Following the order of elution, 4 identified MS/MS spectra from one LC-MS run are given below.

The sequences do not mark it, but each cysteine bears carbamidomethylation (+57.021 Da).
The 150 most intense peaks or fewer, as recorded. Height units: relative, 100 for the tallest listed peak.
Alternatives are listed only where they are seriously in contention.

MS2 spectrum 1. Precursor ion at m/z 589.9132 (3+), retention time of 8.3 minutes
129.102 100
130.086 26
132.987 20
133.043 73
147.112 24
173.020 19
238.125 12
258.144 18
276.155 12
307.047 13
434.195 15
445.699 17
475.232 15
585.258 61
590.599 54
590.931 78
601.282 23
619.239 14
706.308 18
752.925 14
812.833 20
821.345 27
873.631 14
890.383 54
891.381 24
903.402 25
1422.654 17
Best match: KSCVENCPSNSNDEK - fairly high
Order not shown by the fragments: K1-V4, E5-C7, P8-D13
Assigned peaks: 129.102 y1-H2O, 133.043 immonium C(cam), 890.383 y8, 130.086 y1-NH3, 147.112 y1, 891.381 y8 isotope, 258.144 y2-H2O, 445.699 y8++, 475.232 b4, 276.155 y2

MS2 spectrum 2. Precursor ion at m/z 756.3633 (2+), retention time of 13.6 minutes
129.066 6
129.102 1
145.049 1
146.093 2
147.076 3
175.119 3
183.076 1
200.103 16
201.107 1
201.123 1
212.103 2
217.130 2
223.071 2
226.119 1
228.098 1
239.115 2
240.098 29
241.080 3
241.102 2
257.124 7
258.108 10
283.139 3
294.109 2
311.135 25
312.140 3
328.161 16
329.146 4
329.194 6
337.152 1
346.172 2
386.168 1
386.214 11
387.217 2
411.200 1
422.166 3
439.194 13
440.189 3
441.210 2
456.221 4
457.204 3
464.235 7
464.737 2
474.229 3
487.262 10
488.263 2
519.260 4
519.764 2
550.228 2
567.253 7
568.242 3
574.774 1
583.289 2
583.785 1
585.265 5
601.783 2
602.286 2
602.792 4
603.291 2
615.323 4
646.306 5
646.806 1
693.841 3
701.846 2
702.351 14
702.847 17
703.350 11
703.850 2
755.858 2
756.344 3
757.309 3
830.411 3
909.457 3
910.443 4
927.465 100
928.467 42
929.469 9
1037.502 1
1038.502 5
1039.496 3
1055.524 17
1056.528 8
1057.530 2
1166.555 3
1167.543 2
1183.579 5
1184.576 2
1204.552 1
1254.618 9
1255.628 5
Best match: EQAQQPQSQTGPGR - high
Order not shown by the fragments: E1-Q2, P12-G13
Assigned peaks: 927.465 y9, 928.467 y9 isotope, 240.098 b2-H2O, 311.135 b3-H2O, 1055.524 y10, 328.161 int. QAQ, 200.103 int. QA, 702.351 y7, 439.194 b4-H2O, 386.214 y4, 703.350 y7 isotope, 487.262 y5, 258.108 b2, 929.469 y9 2nd isotope, 1254.618 y12, 1056.528 y10 isotope, 464.235 y9++, 257.124 int. QQ, 567.253 b5-H2O, 329.194 y3, 1183.579 y11, 1038.502 y10-NH3, 585.265 b5, 1255.628 y12 isotope, 329.146 b3, 456.221 int. QAQQ, 615.323 y6, 910.443 y9-NH3, 519.260 y10-H2O++, 457.204 b4, 312.140 b3-H2O isotope, 1166.555 y11-NH3, 241.080 b2-NH3, 909.457 y9-H2O, 830.411 y8, 175.119 y1, 464.737 y9++ isotope, 1184.576 y11 isotope, 241.102 b2-H2O isotope, 488.263 y5 isotope, 583.289 y11-H2O++, 212.103 int. GPG, 441.210 int. QPQS, 1057.530 y10 2nd isotope, 387.217 y4 isotope, 519.764 y10-H2O++ isotope, 226.119 int. QP, 1037.502 y10-H2O, 201.107 int. QA isotope

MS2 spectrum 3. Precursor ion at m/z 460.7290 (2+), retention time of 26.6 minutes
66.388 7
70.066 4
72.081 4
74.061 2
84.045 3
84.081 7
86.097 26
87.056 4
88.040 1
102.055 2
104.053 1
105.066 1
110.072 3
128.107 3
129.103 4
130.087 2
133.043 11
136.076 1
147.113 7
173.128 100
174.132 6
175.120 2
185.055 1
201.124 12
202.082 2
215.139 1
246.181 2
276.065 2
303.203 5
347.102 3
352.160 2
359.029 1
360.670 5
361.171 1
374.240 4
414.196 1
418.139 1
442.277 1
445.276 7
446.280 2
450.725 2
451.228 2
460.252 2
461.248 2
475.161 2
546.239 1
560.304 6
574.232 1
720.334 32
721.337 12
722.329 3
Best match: SICDAAGVK - high
Order not shown by the fragments: S1-I2
Assigned peaks: 173.128 a2, 720.334 y7, 86.097 immonium L/I, 201.124 b2, 721.337 y7 isotope, 133.043 immonium C(cam), 445.276 y5, 84.081 immonium K-NH3, 147.113 y1, 174.132 a2 isotope, 560.304 y6, 303.203 y3, 360.670 y7++, 129.103 y1-H2O, 72.081 immonium V, 374.240 y4, 347.102 int. CDA, 130.087 y1-NH3, 276.065 int. CD, 352.160 y7-NH3++, 446.280 y5 isotope, 246.181 y2, 361.171 y7++ isotope, 418.139 int. CDAA, 88.040 immonium D

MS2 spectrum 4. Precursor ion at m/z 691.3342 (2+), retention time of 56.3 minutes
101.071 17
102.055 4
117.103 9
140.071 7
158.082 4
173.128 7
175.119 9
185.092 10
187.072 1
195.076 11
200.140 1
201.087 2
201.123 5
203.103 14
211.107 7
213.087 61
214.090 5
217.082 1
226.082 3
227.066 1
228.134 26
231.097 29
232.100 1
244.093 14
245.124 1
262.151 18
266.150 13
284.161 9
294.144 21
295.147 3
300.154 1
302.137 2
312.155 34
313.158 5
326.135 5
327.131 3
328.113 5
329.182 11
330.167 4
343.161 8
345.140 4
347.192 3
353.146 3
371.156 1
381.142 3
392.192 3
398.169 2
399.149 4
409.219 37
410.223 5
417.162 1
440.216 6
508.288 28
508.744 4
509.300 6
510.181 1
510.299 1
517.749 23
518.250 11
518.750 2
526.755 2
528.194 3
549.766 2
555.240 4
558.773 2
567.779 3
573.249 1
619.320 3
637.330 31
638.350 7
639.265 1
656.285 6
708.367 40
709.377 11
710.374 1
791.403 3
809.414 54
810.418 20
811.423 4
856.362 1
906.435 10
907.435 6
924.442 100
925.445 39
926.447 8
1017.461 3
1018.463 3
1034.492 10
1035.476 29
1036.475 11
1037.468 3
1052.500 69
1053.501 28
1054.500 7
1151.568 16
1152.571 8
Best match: ETVQDTAEVFSR - high
Order not shown by the fragments: E1-T2
Assigned peaks: 924.442 y8, 1052.500 y9, 213.087 b2-H2O, 809.414 y7, 708.367 y6, 925.445 y8 isotope, 409.219 y3, 312.155 b3-H2O, 637.330 y5, 1035.476 y9-NH3, 231.097 b2, 508.288 y4, 1053.501 y9 isotope, 228.134 int. VQ, 517.749 y9-H2O++, 810.418 y7 isotope, 262.151 y2, 101.071 immonium Q, 1151.568 y10, 203.103 a2, 244.093 int. QD, 709.377 y6 isotope, 329.182 int. TVQ, 1036.475 y9-NH3 isotope, 518.250 y9-H2O++ isotope, 906.435 y8-H2O, 1034.492 y9-H2O, 175.119 y1, 343.161 int. VQD, 1152.571 y10 isotope, 926.447 y8 2nd isotope, 173.128 int. TV-CO, 1054.500 y9 2nd isotope, 656.285 b6-H2O, 440.216 b4-H2O, 907.435 y8-H2O isotope, 410.223 y3 isotope, 214.090 b2-H2O isotope, 201.123 int. TV, 313.158 b3-H2O isotope, 811.423 y7 2nd isotope, 102.055 a1, 330.167 b3, 555.240 b5-H2O, 345.140 int. QDT, 392.192 y3-NH3, 619.320 y5-H2O, 327.131 int. QDT-H2O, 791.403 y7-H2O, 567.779 y10-NH3++, 526.755 y9++, 201.087 int. AE, 518.750 y9-H2O++ 2nd isotope, 302.137 int. TAE, 245.124 y2-NH3, 232.100 b2 isotope, 217.082 int. DT, 710.374 y6 2nd isotope, 200.140 int. VQ-CO, 573.249 b5, 417.162 int. DTAE, 300.154 int. AEV, 856.362 b8-H2O

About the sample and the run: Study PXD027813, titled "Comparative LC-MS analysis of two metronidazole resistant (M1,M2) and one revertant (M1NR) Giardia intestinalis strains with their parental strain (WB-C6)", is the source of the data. Species: Giardia lamblia ATCC 50803. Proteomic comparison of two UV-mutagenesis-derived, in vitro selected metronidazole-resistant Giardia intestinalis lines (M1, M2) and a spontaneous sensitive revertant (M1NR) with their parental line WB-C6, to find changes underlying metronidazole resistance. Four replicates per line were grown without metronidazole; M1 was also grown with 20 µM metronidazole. Recorded for this sample: material: trophozoite cells; medium: TYI-S-33; strain: WB-C6; genotype: parental, metronidazole sensitive. The protease here was trypsin. Setup: Q Exactive Plus, HCD.